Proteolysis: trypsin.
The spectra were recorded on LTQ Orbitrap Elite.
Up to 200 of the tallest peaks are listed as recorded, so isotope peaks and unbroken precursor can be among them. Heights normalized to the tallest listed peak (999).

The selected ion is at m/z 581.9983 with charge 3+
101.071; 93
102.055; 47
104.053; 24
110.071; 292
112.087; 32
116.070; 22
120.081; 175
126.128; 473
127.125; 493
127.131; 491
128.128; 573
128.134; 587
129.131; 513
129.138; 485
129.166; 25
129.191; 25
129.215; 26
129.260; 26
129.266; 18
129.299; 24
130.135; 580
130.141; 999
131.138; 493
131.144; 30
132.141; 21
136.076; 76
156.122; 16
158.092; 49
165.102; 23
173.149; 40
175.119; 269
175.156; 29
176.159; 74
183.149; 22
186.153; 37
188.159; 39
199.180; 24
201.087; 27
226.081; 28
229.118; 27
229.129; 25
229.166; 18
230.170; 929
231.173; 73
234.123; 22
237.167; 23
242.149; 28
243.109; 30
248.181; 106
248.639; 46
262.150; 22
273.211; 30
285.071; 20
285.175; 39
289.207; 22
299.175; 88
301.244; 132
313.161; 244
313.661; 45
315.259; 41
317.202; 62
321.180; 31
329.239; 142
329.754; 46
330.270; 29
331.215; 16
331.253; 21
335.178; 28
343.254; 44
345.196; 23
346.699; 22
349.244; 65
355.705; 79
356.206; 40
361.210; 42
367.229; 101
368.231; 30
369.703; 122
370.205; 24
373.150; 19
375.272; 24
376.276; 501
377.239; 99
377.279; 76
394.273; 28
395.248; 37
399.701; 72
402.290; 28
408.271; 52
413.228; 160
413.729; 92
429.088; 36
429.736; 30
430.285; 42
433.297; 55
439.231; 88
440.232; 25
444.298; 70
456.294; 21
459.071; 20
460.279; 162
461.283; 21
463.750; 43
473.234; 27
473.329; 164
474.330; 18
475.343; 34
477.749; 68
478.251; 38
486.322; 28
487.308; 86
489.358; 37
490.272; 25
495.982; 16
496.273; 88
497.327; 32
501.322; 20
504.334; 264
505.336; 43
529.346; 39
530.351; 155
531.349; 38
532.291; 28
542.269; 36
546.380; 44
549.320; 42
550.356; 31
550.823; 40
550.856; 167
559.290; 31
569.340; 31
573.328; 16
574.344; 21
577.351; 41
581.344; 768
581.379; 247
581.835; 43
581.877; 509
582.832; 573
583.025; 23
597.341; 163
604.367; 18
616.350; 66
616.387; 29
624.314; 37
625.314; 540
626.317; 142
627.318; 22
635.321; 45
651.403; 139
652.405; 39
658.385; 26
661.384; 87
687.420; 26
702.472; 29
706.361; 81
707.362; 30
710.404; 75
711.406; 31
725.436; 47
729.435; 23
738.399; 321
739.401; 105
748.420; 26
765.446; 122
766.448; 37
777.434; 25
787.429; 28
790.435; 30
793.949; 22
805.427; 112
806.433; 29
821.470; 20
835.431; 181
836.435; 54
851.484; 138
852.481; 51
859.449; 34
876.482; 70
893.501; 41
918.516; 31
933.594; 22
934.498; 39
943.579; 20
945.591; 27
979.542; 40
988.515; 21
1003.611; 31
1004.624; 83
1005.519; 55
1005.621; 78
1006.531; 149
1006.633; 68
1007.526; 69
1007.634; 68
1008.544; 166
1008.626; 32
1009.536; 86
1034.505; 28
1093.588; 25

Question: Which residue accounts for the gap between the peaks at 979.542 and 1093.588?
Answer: Gap: 114.046 | Match: asparagine (N) | Residue mass: 114.043

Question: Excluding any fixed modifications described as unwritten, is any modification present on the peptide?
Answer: Yes, list a TMT 6/10/11-plex tag on the N-terminus and a TMT 6/10/11-plex tag on K10.

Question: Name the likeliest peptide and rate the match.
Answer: [TMT6plex]-HEEILQNFQK[TMT6plex] - 99%

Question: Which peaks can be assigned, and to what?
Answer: 130.141 reporter, 230.170 intact tag, 128.134 reporter, 130.135 reporter, 128.128 reporter, 625.314 b_3, 129.131 reporter, 376.276 y_1, 131.138 reporter, 127.125 reporter, 127.131 reporter, 129.138 reporter, 126.128 reporter, 738.399 b_4, 110.071 H immonium, 504.334 y_2, 313.161 b_3²⁺, 120.081 F immonium, 626.317 b_3 isotope, 651.403 y_3, 851.484 b_5, 369.703 b_4²⁺, 765.446 y_4, 739.401 b_4 isotope, 367.229 b_1, 101.071 Q immonium, 496.273 b_2, 487.308 y_2-NH3, 377.279 y_1 isotope, 710.404 a_4, 231.173 intact tag isotope, 876.482 y_5-NH3, 616.350 y_8-NH3²⁺, 852.481 b_5 isotope, 102.055 E immonium, 248.639 b_2²⁺, 313.661 b_3²⁺ isotope, 505.336 y_2 isotope, 893.501 y_5, 979.542 b_6, 652.405 y_3 isotope, 766.448 y_4 isotope, 711.406 a_4 isotope, 131.144 reporter, 368.231 b_1 isotope, 486.322 y_2-H2O, 748.420 y_4-NH3, 490.272 b_6²⁺, 1093.588 b_7, 370.205 b_4²⁺ isotope, 627.318 b_3 2nd isotope, 132.141 reporter isotope

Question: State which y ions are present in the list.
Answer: y1, y2, y3, y4 and y5.

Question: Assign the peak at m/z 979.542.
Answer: mz=979.542; ion=b_6; description=the first 6 residues (HEEILQ), charge 1+

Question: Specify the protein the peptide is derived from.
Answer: CAP-Gly domain-containing linker protein 1 (Clip1, Q9JK25), residues 913 to 922 (not unique: other genes encoding it, 1).

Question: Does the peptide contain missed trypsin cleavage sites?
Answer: None.